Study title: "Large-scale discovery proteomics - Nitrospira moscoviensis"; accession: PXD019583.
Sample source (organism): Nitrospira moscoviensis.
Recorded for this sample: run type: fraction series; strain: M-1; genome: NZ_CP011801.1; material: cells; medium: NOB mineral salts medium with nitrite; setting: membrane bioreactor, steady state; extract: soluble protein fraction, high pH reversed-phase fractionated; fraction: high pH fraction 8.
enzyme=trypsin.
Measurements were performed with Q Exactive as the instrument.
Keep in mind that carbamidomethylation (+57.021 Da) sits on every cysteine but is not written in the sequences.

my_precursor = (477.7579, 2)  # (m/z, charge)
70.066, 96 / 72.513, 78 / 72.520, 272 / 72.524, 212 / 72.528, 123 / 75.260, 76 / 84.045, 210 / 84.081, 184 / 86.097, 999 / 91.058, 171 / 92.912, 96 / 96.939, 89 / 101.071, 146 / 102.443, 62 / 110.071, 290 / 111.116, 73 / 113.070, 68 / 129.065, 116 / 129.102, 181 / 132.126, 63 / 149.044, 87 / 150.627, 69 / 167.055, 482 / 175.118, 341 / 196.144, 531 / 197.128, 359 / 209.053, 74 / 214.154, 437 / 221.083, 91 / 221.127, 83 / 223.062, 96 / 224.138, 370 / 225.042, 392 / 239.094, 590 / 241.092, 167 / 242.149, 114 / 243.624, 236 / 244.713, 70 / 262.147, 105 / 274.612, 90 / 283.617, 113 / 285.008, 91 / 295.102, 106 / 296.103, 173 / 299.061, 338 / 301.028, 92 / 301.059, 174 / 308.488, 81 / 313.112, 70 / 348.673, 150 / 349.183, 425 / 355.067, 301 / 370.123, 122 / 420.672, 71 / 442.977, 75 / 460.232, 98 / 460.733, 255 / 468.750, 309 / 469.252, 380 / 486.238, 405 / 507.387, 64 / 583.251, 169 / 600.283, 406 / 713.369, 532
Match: QLLNHSSR
Est. probability: 0.99
Other contenders: nothing close
Calculated monoisotopic mass: 953.5043 Da
Intensity explained: 45%
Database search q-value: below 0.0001
Fragment ions: 84.045 imm. Q-NH3, 86.097 imm. L/I, 101.071 a1, 110.071 imm. H, 175.118 y1, 214.154 a2, 224.138 b2-H2O, 242.149 b2, 243.624 y4^2, 262.147 y2, 348.673 y6-NH3^2, 349.183 y3, 468.750 parent-H2O^2, 469.252 parent-NH3^2, 486.238 y4, 583.251 y5-NH3, 600.283 y5, 713.369 y6